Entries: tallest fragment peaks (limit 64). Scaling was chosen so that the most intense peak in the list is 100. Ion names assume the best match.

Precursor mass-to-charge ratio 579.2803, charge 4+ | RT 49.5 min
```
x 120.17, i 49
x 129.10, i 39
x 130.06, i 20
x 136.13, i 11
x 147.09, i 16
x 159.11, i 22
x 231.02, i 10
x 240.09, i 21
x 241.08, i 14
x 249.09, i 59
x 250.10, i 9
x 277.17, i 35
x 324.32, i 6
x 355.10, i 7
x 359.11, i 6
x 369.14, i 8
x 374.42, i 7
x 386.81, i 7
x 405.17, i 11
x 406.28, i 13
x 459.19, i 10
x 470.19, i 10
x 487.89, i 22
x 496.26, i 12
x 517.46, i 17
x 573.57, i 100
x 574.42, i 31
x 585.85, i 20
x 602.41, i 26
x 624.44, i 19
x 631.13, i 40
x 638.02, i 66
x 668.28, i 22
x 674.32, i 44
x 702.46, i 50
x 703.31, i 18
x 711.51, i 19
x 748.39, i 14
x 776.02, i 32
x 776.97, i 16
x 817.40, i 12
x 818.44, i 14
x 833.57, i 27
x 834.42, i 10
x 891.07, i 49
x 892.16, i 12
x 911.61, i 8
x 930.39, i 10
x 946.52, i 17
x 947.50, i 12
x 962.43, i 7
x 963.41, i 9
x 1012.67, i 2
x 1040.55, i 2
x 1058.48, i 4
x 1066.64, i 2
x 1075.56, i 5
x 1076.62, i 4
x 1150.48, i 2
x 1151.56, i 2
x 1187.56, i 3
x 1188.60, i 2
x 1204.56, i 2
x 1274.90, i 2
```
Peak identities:
- 147.09: y1 +K
- 817.40: y6
- 930.39: y7 +L
- 1058.48: y8 +K
- 1187.56: y9 +E
- 1274.90: y10 +S
- 638.02: y10 2+
- 702.46: y11 2+ +E
- 776.02: y12 2+ +F
- 891.07: y14 2+ +DD
- 277.17: b2 +FE
- 406.28: b3 +E
- 129.10: y1-H2O
- 249.09: a2
- 833.57: y13 2+ or b13-H2O 2+
- 120.17: Imm-F
- 159.11: Imm-W
- 1188.60: y9 13C
Likeliest peptide: FEEQDDFESEKLWQRVTK
Estimated probability: 0.99
Next best: none found
Formula: C103H152N26O35
Mass error: +0.3 ppm
Intensity explained: 42%
Bond coverage: 11 of 17
From protein: Oxysterol-binding protein-related protein 8 (Osbpl8, B9EJ86)
Measured neutral mass: 2313.092 Da
Residues the ladder does not order: F1-E2, W13-T17

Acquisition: This one is from Mus musculus. Conditions of this sample: strain: Swiss; material: brain synaptic membrane fraction; time: postnatal day 15; extract: co-immunoprecipitation, on-bead tryptic digest. Peptides were produced with trypsin as the protease. MS instrument: Orbitrap Fusion | fragmentation: HCD. Fragment tolerance: 0.5 m/z.